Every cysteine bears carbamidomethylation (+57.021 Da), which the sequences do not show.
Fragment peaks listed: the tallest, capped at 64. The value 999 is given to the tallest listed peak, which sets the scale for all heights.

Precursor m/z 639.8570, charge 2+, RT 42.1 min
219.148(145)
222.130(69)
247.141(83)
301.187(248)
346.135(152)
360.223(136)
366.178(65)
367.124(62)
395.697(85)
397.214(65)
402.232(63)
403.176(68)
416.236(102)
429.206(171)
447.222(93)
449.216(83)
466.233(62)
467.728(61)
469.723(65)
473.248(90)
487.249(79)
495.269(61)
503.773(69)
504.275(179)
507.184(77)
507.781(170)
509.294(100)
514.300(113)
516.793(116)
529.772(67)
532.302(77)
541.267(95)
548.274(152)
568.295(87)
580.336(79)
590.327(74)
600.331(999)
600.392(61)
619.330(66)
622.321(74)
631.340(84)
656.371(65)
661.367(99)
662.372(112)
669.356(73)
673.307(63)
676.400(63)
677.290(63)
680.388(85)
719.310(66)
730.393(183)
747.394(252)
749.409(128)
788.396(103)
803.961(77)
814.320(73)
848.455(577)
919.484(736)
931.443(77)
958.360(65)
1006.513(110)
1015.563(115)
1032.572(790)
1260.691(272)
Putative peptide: FVLATFPTTPGK
ID confidence: almost certain
Theoretical neutral mass: 1277.7020 Da
Backbone bonds with an ion: 7 of 11
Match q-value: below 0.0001
Species: Caulobacter vibrioides
Termini: one end was not made by the enzyme
Ion assignments:
y6	600.331
y10	1032.572
y9	919.484
y8	848.455
y7	747.394
y3	301.187
y10-H2O 2+	507.781
a2	219.148
b3	360.223
y10 2+	516.793
y10-NH3	1015.563
b5-H2O	514.300
b6-H2O	661.367
internal TFPT	447.222
parent-NH3 2+	631.340
b2	247.141
b5	532.302
y4	402.232

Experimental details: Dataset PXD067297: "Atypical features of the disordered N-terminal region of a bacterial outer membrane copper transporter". The material is from Caulobacter vibrioides NA1000. Sample details: strain: NA1000; medium: PYE. enzyme=trypsin. Spectrometer: timsTOF Pro.